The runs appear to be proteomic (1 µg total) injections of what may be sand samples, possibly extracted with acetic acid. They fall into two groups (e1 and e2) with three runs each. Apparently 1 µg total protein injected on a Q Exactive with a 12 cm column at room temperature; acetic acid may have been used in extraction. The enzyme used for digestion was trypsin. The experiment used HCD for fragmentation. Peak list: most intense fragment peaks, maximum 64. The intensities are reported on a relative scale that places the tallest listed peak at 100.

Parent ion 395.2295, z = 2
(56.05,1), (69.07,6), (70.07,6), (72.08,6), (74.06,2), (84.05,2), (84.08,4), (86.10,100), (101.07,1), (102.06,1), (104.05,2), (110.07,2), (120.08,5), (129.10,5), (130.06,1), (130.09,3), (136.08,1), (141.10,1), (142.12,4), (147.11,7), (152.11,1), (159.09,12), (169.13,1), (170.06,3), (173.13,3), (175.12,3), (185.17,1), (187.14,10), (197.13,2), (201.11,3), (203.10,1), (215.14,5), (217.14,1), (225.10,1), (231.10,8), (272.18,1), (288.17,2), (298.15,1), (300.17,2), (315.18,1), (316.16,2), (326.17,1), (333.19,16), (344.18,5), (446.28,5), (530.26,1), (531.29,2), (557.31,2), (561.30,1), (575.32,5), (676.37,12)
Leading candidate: ITEALSR (prob. 0.40); alternatively ITETVAR (prob. 0.20)
Matched peaks, assuming the first:
(56.05,1) <?>, (69.07,6) <?>, (70.07,6) <?>, (72.08,6) <?>, (74.06,2) <immonium T>, (84.05,2) <immonium E-H2O>, (84.08,4) <?>, (86.10,100) <immonium L/I>, (101.07,1) <?>, (102.06,1) <immonium E>, (104.05,2) <?>, (110.07,2) <?>, (120.08,5) <?>, (129.10,5) <?>, (130.06,1) <?>, (130.09,3) <?>, (136.08,1) <?>, (141.10,1) <?>, (142.12,4) <?>, (147.11,7) <?>, (152.11,1) <?>, (159.09,12) <?>, (169.13,1) <?>, (170.06,3) <?>, (173.13,3) <?>, (175.12,3) <y1>, (185.17,1) <?>, (187.14,10) <a2>, (197.13,2) <b2-H2O>, (201.11,3) <?>, (203.10,1) <int. TE-CO>, (215.14,5) <b2>, (217.14,1) <?>, (225.10,1) <?>, (231.10,8) <int. TE>, (272.18,1) <?>, (288.17,2) <?>, (298.15,1) <?>, (300.17,2) <?>, (315.18,1) <?>, (316.16,2) <?>, (326.17,1) <b3-H2O>, (333.19,16) <?>, (344.18,5) <b3>, (446.28,5) <y4>, (530.26,1) <?>, (531.29,2) <?>, (557.31,2) <y5-H2O>, (561.30,1) <?>, (575.32,5) <y5>, (676.37,12) <y6>